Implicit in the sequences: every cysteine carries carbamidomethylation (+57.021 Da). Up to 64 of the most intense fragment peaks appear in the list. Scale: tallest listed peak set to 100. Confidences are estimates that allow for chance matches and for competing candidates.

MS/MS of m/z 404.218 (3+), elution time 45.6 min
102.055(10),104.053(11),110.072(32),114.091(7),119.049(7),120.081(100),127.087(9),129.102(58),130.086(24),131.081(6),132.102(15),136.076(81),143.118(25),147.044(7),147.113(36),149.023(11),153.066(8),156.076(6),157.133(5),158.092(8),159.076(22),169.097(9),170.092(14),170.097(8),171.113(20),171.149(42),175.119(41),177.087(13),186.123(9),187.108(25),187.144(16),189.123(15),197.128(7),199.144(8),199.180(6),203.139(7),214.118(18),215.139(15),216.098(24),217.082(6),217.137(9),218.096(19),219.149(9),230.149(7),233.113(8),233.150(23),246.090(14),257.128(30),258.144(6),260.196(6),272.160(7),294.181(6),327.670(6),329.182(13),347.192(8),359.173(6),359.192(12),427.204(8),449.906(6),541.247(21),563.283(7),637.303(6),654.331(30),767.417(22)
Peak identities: immonium M 104.05, immonium H 110.07, y1-NH3 158.09, a2 171.15, y1 175.12, b2 199.14, y5^2 327.67, int(NML) 359.17, y3 427.20, y4 541.25, y5-NH3 637.30, y5 654.33, y6 767.42
Candidate: VVNMLLNHDR, firm
Modifications: none
Elemental formula: C51H87N17O15S
Cleavages seen: 6 of 9
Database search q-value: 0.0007
From protein: Alpha-1,4 glucan phosphorylase (PYGB, F6ZD04)
Protein's organism: Equus caballus
Neutral mass: 1209.632 Da
Specificity: one end was not made by the enzyme

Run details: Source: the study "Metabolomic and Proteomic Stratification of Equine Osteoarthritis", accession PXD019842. This one is from Equus caballus. Experimental condition: material: synovial fluid; extract: ProteoMiner depleted. The digestion used trypsin. The spectra were recorded on Q Exactive.